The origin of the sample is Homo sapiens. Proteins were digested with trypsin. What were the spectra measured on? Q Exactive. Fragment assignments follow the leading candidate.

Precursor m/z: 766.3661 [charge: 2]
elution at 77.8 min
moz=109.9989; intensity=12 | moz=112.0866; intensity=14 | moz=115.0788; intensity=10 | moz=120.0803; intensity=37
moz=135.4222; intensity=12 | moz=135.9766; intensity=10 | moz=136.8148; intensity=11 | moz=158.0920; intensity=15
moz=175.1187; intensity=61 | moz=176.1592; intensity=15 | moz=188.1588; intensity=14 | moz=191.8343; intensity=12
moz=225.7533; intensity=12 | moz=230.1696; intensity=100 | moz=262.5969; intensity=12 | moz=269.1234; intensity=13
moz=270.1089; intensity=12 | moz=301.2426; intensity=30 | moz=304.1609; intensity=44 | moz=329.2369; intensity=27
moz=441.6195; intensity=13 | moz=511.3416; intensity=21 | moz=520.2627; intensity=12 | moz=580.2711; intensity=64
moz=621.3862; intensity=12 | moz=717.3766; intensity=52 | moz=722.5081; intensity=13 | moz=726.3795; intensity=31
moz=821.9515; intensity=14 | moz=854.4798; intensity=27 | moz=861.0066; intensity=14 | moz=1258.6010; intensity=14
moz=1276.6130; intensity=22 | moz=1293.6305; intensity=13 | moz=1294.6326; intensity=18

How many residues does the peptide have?
It has 10 residues.

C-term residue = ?
R, arginine.

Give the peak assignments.
intact tag at 230.1696, y4 at 580.2711, y1 at 175.1187, prec-H3PO4(2+) at 717.3766, y2 at 304.1609, immonium F at 120.0803, a1 at 301.2426, b1 at 329.2369, b6-H3PO4 at 854.4798, b3-H3PO4 at 511.3416, y1-NH3 at 158.0920, immonium R-NH3 at 112.0866

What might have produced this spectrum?
#1 [+229.1629]-VLS[+79.9663]EVDFEER	0.99

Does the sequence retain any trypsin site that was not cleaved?
It has none.